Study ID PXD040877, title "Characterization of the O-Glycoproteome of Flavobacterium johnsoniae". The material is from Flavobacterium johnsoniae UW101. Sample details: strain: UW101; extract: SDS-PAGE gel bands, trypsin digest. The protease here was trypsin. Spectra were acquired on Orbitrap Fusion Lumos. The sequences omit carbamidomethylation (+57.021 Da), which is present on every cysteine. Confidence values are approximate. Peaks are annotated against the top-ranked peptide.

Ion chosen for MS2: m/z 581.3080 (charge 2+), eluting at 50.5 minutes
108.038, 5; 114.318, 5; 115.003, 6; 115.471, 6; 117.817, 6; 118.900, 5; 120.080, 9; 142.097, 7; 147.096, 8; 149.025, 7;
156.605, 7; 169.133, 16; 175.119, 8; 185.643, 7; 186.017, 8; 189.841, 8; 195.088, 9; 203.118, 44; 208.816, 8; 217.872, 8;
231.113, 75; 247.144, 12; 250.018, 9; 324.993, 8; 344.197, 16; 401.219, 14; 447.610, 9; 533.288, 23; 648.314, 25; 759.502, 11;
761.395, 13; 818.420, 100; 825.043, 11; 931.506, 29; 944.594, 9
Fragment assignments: 175.119 [y1], 533.288 [y4], 648.314 [y5], 761.395 [y6], 818.420 [y7], 931.506 [y8], 231.113 [b2], 344.197 [b3], 401.219 [b4], 203.118 [a2], 120.080 [imm F]
Call: (+26.02)-FGLGLDNMLR (confidence 90%)
PTMs: an acetaldehyde adduct on the N-terminus | Calculated mass: 1160.6012 Da | Explained intensity: 65% | Protein's organism: Flavobacterium johnsoniae | Precursor neutral mass: 1160.601 Da